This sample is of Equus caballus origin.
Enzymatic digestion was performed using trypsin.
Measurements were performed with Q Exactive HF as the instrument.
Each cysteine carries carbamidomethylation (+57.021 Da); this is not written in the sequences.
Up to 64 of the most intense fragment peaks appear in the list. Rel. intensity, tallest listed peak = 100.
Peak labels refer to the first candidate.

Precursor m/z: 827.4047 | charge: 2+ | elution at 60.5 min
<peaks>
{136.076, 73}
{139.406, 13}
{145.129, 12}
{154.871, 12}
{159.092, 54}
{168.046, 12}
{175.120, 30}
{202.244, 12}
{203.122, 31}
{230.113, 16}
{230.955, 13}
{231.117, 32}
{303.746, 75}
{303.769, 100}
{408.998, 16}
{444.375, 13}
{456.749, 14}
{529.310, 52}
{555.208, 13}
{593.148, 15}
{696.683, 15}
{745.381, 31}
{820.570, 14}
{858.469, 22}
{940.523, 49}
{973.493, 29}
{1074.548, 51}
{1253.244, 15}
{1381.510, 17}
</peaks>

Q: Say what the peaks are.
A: 175.120 -> y1 +R | 529.310 -> y5 | 745.381 -> y7 +SE | 858.469 -> y8 +I | 973.493 -> y9 +D | 1074.548 -> y10 +T | 231.117 -> b2 +MV | 203.122 -> a2 | 136.076 -> imm. Y | 159.092 -> imm. W

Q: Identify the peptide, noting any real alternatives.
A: MVYWTDISEPSIGR (99%)

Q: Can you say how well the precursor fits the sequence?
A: The m/z calculates to 827.4007, so the error is +4.8 ppm.

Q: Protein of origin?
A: Nidogen-1 (NID1, F6XH19), residues 1010 to 1023.

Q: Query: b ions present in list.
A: b2.